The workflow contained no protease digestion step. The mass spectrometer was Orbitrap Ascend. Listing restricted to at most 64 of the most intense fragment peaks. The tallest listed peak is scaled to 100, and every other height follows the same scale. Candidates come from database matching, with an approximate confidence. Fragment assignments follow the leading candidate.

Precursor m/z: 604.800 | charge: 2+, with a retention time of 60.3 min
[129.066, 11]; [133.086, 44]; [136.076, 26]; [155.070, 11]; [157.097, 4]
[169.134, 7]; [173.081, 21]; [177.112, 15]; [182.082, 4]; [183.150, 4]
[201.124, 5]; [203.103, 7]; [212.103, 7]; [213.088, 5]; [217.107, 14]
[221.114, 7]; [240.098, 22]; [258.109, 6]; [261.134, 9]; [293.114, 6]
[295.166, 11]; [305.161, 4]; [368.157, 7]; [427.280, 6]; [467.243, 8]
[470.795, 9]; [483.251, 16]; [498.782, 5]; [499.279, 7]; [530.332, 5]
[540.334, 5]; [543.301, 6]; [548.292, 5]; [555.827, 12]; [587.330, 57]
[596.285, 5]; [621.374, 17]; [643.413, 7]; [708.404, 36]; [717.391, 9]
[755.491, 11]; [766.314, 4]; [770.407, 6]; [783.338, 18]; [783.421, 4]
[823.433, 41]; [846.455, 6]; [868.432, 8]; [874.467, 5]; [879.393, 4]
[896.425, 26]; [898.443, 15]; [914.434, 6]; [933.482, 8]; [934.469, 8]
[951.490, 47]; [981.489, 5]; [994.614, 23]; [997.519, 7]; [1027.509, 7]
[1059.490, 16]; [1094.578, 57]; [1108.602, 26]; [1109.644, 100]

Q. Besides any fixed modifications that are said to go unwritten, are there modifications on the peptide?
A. Nope.

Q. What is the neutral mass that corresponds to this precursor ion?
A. That works out to 1207.585 Da: (m/z − 1.00728) × 2.

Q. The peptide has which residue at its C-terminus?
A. L/I, leucine or isoleucine.

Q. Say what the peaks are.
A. 951.490: y8; 823.433: y7; 708.404: y6; 896.425: b8-H2O; 136.076: Y immonium; 240.098: b2-H2O; 783.338: b7-H2O; 621.374: y5; 1059.490: b9-H2O; 295.166: y2; 467.243: y8-H2O(2+); 933.482: y8-H2O; 934.469: y8-NH3; 368.157: b3-H2O; 914.434: b8; 258.109: b2; 596.285: parent-NH3(2+)

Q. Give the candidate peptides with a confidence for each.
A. EQQDSGRLYL - firm

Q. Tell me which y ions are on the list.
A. y2, y5, y6, y7 and y8.